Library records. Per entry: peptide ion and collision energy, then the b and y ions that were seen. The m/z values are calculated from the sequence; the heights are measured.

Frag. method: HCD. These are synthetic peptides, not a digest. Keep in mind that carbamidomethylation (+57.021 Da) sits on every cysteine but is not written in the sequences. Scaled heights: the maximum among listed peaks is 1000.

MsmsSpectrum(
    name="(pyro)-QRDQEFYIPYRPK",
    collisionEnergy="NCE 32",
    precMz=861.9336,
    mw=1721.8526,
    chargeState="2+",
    mz=[147.113, 244.166, 268.140, 383.167, 394.172, 400.267, 511.226, 563.330, 640.269, 660.383, 740.354, 773.467, 787.337, 788.881, 936.530, 950.400, 1063.484, 1083.599, 1212.641, 1340.700, 1455.727, 1479.702],
    intensity=[30, 220, 200, 450, 20, 40, 60, 20, 200, 800, 1000, 170, 80, 60, 180, 210, 360, 240, 100, 210, 80, 10],
    label=["y1", "y2", "b2", "b3", "b6++", "y3", "b4", "y4", "b5", "y5", "b11++", "y6", "b6", "b12++", "y7", "b7", "b8", "y8", "y9", "y10", "y11", "b11"]
)

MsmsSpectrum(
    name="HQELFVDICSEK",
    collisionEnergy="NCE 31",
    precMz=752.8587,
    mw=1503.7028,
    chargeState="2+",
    mz=[147.113, 266.125, 276.155, 363.187, 377.698, 395.167, 435.211, 508.251, 523.218, 636.302, 655.320, 751.329, 754.388, 850.398, 869.415, 982.499, 997.466, 1110.550, 1142.530, 1229.562, 1239.593, 1358.604, 1367.651],
    intensity=[250, 1000, 110, 360, 30, 290, 20, 260, 650, 620, 270, 460, 180, 350, 450, 170, 390, 290, 40, 30, 550, 40, 190],
    label=["y1", "b2", "y2", "y3", "b6++", "b3", "b7++", "b4", "y4", "y5", "b5", "y6", "b6", "y7", "b7", "b8", "y8", "y9", "b9", "b10", "y10", "b11", "y11"]
)

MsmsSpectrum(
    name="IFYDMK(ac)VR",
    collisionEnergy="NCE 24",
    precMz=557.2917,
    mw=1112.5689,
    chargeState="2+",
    mz=[175.119, 261.160, 274.187, 424.223, 427.215, 444.293, 500.750, 539.250, 575.333, 690.360, 853.424, 1000.492],
    intensity=[30, 360, 30, 30, 80, 50, 90, 20, 110, 250, 1000, 190],
    label=["y1", "b2", "y2", "b3", "y6++", "y3", "y7++", "b4", "y4", "y5", "y6", "y7"]
)

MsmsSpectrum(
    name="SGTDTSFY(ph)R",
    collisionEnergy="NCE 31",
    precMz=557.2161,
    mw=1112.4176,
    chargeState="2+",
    mz=[145.061, 175.119, 246.108, 326.628, 361.135, 377.152, 418.149, 462.183, 565.217, 652.249, 753.297, 868.324, 969.371, 1026.393],
    intensity=[200, 110, 160, 10, 90, 20, 170, 30, 460, 1000, 850, 590, 100, 30],
    label=["b2", "y1", "b3", "y4++", "b4", "y5++", "y2", "b5", "y3", "y4", "y5", "y6", "y7", "y8"]
)

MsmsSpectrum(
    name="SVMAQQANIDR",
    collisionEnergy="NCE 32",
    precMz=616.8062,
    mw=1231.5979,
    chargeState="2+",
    mz=[175.119, 187.108, 290.146, 318.148, 389.185, 403.230, 422.717, 458.236, 517.273, 523.756, 588.310, 645.302, 716.369, 844.427, 915.464, 1046.505],
    intensity=[390, 909, 208, 480, 156, 130, 91, 39, 325, 117, 714, 26, 896, 753, 1000, 714],
    label=["y1", "b2", "y2", "b3", "b4", "y3", "y7++", "y8++", "y4", "y9++", "y5", "b6", "y6", "y7", "y8", "y9"]
)

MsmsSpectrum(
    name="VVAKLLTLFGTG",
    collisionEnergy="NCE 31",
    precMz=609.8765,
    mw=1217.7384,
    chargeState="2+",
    mz=[177.087, 199.144, 234.108, 381.177, 511.360, 624.444, 725.492, 838.576, 985.644, 1020.609, 1042.666],
    intensity=[1000, 670, 443, 273, 386, 795, 398, 943, 386, 375, 307],
    label=["y2", "b2", "y3", "y4", "b5", "b6", "b7", "b8", "b9", "y10", "b10"]
)

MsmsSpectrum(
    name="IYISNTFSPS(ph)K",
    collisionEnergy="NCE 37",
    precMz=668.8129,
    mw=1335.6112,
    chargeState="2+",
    mz=[147.113, 277.155, 314.111, 390.239, 411.164, 474.197, 477.271, 498.196, 645.264, 746.312, 860.355, 926.462, 947.387, 1060.471, 1223.534],
    intensity=[130, 1000, 20, 30, 150, 30, 30, 120, 40, 40, 60, 30, 140, 80, 20],
    label=["y1", "b2", "y2", "b3", "y3", "y8++", "b4", "y4", "y5", "y6", "y7", "b8", "y8", "y9", "y10"]
)

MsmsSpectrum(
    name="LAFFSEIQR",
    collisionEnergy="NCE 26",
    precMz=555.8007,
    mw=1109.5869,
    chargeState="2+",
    mz=[175.119, 185.128, 303.178, 332.197, 390.206, 416.262, 463.740, 479.265, 499.259, 545.304, 632.336, 695.340, 779.405, 926.473, 997.510],
    intensity=[60, 520, 70, 280, 40, 90, 370, 30, 20, 150, 1000, 20, 810, 880, 260],
    label=["y1", "b2", "y2", "b3", "y6++", "y3", "y7++", "b4", "y8++", "y4", "y5", "b6", "y6", "y7", "y8"]
)

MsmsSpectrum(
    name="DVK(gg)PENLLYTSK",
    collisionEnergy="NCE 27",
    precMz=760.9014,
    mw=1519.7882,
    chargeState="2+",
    mz=[147.113, 215.103, 234.145, 335.193, 457.241, 498.256, 532.785, 611.340, 653.854, 703.388, 724.424, 838.467, 967.509, 1023.547, 1064.562, 1306.700],
    intensity=[10, 20, 20, 40, 510, 70, 10, 30, 480, 20, 10, 20, 20, 10, 1000, 30],
    label=["y1", "b2", "y2", "y3", "b3", "y4", "y9++", "y5", "y10++", "y11++", "y6", "y7", "y8", "b8", "y9", "y10"]
)

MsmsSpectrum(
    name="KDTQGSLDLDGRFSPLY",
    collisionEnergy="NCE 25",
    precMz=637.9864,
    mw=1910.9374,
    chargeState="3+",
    mz=[182.081, 295.165, 392.218, 423.204, 479.746, 534.280, 537.259, 617.289, 643.820, 717.355, 730.373, 760.871, 809.397, 839.441, 845.400, 865.939, 954.468, 1073.511],
    intensity=[490, 40, 80, 20, 20, 20, 10, 10, 20, 30, 20, 410, 50, 20, 60, 1000, 30, 10],
    label=["y1", "y2", "y3", "b8++", "b9++", "y9++", "b10++", "b6", "b12++", "b13++", "b7", "b14++", "b15++", "y7", "b8", "b16++", "y8", "b10"]
)

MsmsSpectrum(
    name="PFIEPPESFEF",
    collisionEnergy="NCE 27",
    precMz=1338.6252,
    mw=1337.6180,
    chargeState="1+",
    mz=[245.128, 358.213, 487.255, 584.308, 755.325, 810.403, 852.377, 897.435, 981.420, 1044.504, 1173.546],
    intensity=[30, 20, 40, 50, 40, 40, 1000, 60, 30, 40, 40],
    label=["b2", "b3", "b4", "b5", "y6", "b7", "y7", "b8", "y8", "b9", "b10"]
)